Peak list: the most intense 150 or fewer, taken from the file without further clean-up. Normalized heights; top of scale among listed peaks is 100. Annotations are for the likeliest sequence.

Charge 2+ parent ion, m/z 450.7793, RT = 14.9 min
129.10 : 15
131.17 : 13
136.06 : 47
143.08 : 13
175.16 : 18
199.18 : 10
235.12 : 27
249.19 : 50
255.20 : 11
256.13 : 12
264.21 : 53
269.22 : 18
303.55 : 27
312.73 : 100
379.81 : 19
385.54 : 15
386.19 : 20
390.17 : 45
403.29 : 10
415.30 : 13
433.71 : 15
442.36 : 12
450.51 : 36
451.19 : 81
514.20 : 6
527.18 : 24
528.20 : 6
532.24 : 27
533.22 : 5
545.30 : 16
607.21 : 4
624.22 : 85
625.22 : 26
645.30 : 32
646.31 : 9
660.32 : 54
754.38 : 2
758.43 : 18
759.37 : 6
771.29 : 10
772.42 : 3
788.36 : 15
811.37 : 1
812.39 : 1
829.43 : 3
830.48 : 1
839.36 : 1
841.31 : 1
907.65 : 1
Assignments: 129.10: y1-H2O | 143.08: b2 | 256.13: b3 | 379.81: y6²⁺ | 386.19: y3-NH3 | 403.29: y3 | 415.30: y7²⁺ | 514.20: y4-H2O | 532.24: y4 | 533.22: y4 M+1 | 645.30: y5 | 646.31: y5 M+1 | 754.38: b7 | 758.43: y6 | 759.37: y6 M+1 | 811.37: y7-H2O | 829.43: y7 | 830.48: y7 M+1
Likeliest peptide: AALIEKQK
Certainty: 0.99
Elemental formula: C40H73N11O12; Calculated mass: 899.5440 Da; Precursor error: +0.0 ppm; Bond coverage: 6 of 7

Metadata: Protein digestion was performed with trypsin. Acquisition details: instrument Orbitrap Fusion, fragmentation HCD. MS2 resolution: low (0.5 m/z tolerance).